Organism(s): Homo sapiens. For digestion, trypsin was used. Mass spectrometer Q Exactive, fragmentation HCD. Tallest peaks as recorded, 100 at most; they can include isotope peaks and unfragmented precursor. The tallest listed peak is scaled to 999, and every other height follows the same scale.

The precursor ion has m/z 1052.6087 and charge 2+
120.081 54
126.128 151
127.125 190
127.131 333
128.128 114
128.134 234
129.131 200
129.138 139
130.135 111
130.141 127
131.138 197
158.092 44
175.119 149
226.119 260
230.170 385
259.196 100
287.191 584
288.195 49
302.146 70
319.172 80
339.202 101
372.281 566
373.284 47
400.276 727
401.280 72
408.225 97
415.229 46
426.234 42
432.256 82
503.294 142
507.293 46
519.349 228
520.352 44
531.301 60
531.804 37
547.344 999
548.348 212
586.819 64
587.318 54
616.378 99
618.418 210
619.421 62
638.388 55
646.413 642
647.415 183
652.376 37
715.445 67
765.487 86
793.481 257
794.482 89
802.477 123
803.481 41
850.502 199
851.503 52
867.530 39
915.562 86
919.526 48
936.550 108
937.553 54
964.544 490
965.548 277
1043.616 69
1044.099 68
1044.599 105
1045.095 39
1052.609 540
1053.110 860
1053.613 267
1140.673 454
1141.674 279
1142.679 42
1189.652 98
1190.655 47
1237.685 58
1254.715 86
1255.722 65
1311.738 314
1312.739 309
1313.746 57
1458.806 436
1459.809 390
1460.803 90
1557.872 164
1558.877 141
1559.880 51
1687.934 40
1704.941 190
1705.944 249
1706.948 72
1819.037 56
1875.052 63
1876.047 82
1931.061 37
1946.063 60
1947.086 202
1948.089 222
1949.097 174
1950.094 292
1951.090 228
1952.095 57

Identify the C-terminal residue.
R, arginine.

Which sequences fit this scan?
{"(tmt)-GIFVFGNPQLSVIALGSR": "99%"}

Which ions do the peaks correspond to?
  547.344 b3
  1053.110 precursor++ isotope
  400.276 b2
  646.413 b4
  287.191 b1
  372.281 a2
  1052.609 precursor++
  964.544 b7
  1140.673 y11
  1458.806 y14
  1459.809 y14 isotope
  230.170 intact tag
  127.131 tag reporter
  1311.738 y13
  1312.739 y13 isotope
  1141.674 y11 isotope
  965.548 b7 isotope
  1053.613 precursor++ 2nd isotope
  226.119 internal-PQ
  793.481 b5
  1705.944 y16 isotope
  128.134 tag reporter
  519.349 a3
  548.348 b3 isotope
  618.418 a4
  129.131 tag reporter
  850.502 b6
  131.138 tag reporter
  127.125 tag reporter
  1704.941 y16
  647.415 b4 isotope
  1557.872 y15
  126.128 tag reporter
  175.119 y1
  503.294 y5
  1558.877 y15 isotope
  129.138 tag reporter
  130.141 tag reporter
  802.477 y8
  128.128 tag reporter
  130.135 tag reporter
  936.550 a7
  1044.599 precursor-NH3++ isotope
  339.202 internal-PQL
  259.196 a1
  616.378 y6
  1189.652 b9
  1460.803 y14 2nd isotope
  794.482 b5 isotope
  1254.715 y12
  915.562 y9
  765.487 a5
  432.256 y4
  319.172 y3
  401.280 b2 isotope
  1706.948 y16 2nd isotope
  302.146 y3-NH3
  1043.616 y10
  1044.099 precursor-NH3++
  715.445 y7
  1255.722 y12 isotope
  619.421 a4 isotope
  1237.685 y12-NH3
  1313.746 y13 2nd isotope
  638.388 internal-PQLSVI
  937.553 a7 isotope
  120.081 immonium F
  851.503 b6 isotope
  1559.880 y15 2nd isotope
  288.195 b1 isotope
  373.284 a2 isotope
  1190.655 b9 isotope
  507.293 internal-IFVF
  415.229 y4-NH3
  158.092 y1-NH3
  520.352 a3 isotope
  426.234 internal-PQLS
  1142.679 y11 2nd isotope
  803.481 y8 isotope
  1045.095 precursor-NH3++ 2nd isotope

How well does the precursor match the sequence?
That is an error of -0.7 ppm, since the calculated m/z is 1052.6095.

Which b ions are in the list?
b1, b2, b3, b4, b5, b6, b7 and b9.

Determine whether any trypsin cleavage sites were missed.
Zero missed sites.

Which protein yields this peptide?
Sphingosine-1-phosphate lyase 1 (SGPL1, O95470), residues 439 to 456.